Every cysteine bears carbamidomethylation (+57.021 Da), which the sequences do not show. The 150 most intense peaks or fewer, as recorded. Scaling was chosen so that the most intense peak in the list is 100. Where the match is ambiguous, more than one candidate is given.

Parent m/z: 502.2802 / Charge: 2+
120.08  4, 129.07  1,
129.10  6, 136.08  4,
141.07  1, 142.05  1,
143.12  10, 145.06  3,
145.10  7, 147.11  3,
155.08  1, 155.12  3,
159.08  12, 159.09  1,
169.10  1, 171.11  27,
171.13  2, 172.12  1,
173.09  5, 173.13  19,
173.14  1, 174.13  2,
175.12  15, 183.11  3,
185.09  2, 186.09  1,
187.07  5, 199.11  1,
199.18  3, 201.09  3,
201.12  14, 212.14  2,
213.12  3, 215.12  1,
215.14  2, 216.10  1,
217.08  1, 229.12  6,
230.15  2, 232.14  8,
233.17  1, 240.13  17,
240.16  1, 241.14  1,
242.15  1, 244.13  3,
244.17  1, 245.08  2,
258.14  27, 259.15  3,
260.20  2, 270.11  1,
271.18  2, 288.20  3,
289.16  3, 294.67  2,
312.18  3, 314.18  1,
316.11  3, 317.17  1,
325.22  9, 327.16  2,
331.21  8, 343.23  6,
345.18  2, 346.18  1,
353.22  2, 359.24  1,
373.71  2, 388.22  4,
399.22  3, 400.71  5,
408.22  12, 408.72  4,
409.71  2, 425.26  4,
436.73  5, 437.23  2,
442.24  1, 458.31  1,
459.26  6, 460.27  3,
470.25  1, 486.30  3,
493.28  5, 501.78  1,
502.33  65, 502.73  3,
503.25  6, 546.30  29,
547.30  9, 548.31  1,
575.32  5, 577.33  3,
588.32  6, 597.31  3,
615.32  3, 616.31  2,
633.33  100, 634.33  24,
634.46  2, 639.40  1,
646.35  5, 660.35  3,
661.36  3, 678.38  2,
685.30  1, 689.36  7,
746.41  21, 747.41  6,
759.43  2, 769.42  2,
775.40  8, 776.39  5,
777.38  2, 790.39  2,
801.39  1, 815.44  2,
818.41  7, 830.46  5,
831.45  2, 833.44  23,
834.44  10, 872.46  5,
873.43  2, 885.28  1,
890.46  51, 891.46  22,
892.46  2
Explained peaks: 175.12 (y1), 232.14 (y2), 331.21 (y3), 459.26 (y4), 546.30 (y5), 633.33 (y6), 746.41 (y7), 373.71 (y7++), 833.44 (y8), 890.46 (y9), 171.11 (b2), 258.14 (b3), 215.12 (y2-NH3), 442.24 (y4-NH3), 615.32 (y6-H2O), 815.44 (y8-H2O), 408.22 (y8-H2O++), 873.43 (y9-NH3), 436.73 (y9-H2O++), 240.13 (b3-H2O), 353.22 (b4-H2O), 143.12 (a2), 230.15 (a3), 493.28 (precursor-H2O++), 145.06 (internal-GS), 173.13 (internal-SL-CO), 183.11 (internal-SL-H2O), 201.12 (internal-SL), 216.10 (internal-SQ), 172.12 (b2 isotope), 174.13 (internal-SL-CO isotope), 241.14 (b3-H2O isotope), 259.15 (b3 isotope), 408.72 (y8-H2O++ isotope), 437.23 (y9-H2O++ isotope), 547.30 (y5 isotope), 634.33 (y6 isotope), 747.41 (y7 isotope), 834.44 (y8 isotope), 891.46 (y9 isotope), 892.46 (y9 2nd isotope)
Best hit: LGSLSSQVGR
Est. probability: 0.99
Elemental formula: C41H74N14O15; Theoretical neutral mass: 1002.5458 Da; Precursor error: +0.0 ppm; Taxon: Caenorhabditis elegans; Neutral mass: 1002.546 Da

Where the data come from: The sample material stems from Caenorhabditis elegans. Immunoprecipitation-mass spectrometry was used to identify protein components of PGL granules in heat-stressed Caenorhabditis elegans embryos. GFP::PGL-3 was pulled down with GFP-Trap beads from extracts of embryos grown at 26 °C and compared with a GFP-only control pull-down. Conditions of this sample: material: embryos; treatment: heat stress (26 °C); extract: GFP-Trap immunoprecipitation. Cleavage enzyme: trypsin. Fragment spectra were generated by HCD and measured on Orbitrap Exploris 480.